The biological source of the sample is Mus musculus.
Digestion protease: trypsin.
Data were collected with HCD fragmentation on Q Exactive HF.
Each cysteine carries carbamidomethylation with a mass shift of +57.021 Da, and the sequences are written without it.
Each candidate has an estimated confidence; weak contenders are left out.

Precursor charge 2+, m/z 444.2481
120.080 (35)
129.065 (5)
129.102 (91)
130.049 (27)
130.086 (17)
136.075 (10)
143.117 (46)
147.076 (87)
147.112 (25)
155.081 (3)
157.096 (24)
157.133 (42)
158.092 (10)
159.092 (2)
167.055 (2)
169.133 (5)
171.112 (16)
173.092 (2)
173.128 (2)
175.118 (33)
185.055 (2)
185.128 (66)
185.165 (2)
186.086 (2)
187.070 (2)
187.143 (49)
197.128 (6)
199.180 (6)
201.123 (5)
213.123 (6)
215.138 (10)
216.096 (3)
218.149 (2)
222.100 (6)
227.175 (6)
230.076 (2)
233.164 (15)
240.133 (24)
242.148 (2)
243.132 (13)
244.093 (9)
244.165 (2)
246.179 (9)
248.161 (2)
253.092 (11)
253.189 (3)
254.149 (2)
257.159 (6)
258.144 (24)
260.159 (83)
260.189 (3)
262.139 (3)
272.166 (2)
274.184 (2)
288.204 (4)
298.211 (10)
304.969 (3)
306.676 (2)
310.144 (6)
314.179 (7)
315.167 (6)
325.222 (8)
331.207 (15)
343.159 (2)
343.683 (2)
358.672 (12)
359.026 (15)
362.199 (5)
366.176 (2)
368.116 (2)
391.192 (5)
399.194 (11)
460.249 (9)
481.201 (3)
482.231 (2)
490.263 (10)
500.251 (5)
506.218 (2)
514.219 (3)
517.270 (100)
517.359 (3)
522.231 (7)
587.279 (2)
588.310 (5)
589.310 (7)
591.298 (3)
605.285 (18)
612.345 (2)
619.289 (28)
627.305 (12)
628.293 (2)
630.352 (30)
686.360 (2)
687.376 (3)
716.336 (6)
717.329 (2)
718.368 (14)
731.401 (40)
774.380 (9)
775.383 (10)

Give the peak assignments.
y(1)+ +R: 175.12
y(2)+ +V: 274.18
y(3)+ +G: 331.21
y(4)+ +E: 460.25
y(5)+ +G: 517.27
y(6)+ +I: 630.35
y(7)+ +T: 731.40
b(2)+ +GV: 157.10
b(3)+ +T: 258.14
y(1)-NH3+: 158.09
y(2)-NH3+: 257.16
y(3)-NH3+: 314.18
y(6)-H2O+: 612.35
y(6)-H2O++: 306.68
b(3)-H2O+: 240.13
a(2)+: 129.10
int. GEG: 244.09
int. GEGV: 343.16

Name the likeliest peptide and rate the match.
  GVTIGEGVR [99%]

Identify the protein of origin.
Mannose-1-phosphate guanylyltransferase regulatory subunit alpha (Gmppa, Q922H4), residues 310 to 318.

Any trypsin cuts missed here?
None were missed.

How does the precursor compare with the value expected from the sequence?
The calculated m/z is 444.2509, so the error is -6.3 ppm.